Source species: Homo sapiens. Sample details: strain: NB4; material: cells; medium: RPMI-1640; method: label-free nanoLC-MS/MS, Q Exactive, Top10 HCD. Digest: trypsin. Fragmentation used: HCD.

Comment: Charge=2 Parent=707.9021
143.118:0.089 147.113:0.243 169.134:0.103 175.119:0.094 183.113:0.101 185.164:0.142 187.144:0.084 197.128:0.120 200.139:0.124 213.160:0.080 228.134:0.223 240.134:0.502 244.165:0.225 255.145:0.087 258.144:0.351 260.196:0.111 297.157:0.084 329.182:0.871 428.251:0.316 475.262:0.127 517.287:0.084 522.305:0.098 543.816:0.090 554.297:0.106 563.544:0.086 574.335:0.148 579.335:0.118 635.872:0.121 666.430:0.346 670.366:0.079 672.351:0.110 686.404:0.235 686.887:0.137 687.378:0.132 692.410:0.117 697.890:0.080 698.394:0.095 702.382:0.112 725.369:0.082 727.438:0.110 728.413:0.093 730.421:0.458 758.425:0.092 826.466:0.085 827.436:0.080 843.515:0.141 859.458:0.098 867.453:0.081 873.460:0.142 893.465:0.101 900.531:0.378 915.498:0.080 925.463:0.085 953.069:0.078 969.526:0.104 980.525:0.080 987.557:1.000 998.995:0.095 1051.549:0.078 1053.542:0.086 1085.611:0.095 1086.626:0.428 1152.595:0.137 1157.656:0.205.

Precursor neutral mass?
From (m/z − 1.00728) × 2 we get 1413.790 Da.

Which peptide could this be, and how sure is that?
#1 (carb)-TLAVSGLGVVGRDK | 0.99

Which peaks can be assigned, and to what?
[(147.113, "y(1)"), (475.262, "y(4)"), (574.335, "y(5)"), (730.421, "y(7)"), (900.531, "y(9)"), (987.557, "y(10)"), (1086.626, "y(11)"), (543.816, "y(11)²⁺"), (1157.656, "y(12)"), (579.335, "y(12)²⁺"), (635.872, "y(13)²⁺"), (258.144, "b(2)"), (329.182, "b(3)"), (428.251, "b(4)"), (240.134, "b(2)-H2O"), (554.297, "b(6)-H2O"), (228.134, "internal-GLG")]

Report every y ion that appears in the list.
y1, y4, y5, y7, y9, y10, y11, y12 and y13.

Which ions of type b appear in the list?
b2, b3 and b4.

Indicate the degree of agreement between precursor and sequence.
m/z calculated: 707.9043. Resulting error: -3.1 ppm.

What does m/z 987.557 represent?
m/z 987.557 is y(10): the last 10 residues (SGLGVVGRDK), charge 1+.